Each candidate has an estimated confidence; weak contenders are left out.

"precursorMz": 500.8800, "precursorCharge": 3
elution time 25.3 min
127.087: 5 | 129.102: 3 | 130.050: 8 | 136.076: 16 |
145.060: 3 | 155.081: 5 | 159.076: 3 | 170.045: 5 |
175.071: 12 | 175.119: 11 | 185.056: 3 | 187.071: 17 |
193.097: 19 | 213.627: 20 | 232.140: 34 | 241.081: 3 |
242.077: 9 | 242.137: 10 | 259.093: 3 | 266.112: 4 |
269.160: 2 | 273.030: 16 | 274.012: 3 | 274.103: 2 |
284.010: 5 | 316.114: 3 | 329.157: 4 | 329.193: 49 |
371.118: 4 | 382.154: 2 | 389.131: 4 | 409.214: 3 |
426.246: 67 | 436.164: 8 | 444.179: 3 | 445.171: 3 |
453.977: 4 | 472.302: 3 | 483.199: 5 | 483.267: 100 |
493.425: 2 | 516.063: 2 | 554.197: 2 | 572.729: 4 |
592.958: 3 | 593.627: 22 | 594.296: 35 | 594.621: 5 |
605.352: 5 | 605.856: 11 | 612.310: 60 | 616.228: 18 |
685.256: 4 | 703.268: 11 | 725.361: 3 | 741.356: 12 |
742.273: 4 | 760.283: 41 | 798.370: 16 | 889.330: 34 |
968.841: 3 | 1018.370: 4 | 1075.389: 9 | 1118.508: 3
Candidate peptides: {"DGDRGDSGEEGPPGR": 0.99}
Modifications: none; Chemical formula: C57H89N21O27; Theoretical neutral mass: 1499.6237 Da; Precursor error: -3.7 ppm; Share of listed intensity explained: 77%; Protein match: Complement C1q tumor necrosis factor-related protein 2 (C1QTNF2, Q9BXJ5); Neutral mass: 1499.618 Da; Order taken from the database: D1-R4, G5-D6
Peak identities: 483.267 is y5; 426.246 is y4; 612.310 is y6; 329.193 is y3; 760.283 is b8; 594.296 is y6-H2O; 889.330 is b9; 232.140 is y2; 213.627 is y4++; 616.228 is b6; 187.071 is GE internal; 798.370 is y8; 741.356 is y7; 703.268 is b7; 175.119 is y1; 242.137 is y5++; 1075.389 is b11; 436.164 is b9-H2O++; 127.087 is GP-CO internal; 155.081 is GP internal; 483.199 is b5-H2O; 685.256 is b7-H2O; 1018.370 is b10; 329.157 is GDR internal; 742.273 is b8-H2O; 389.131 is DSGE internal; 316.114 is GEE internal; 259.093 is EE internal; 241.081 is EE-H2O internal; 159.076 is GE-CO internal; 445.171 is b9++; 145.060 is a2; 444.179 is b4; 409.214 is y4-NH3; 274.103 is SGE internal

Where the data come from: The sample derives from Homo sapiens. The experiment used HCD for fragmentation.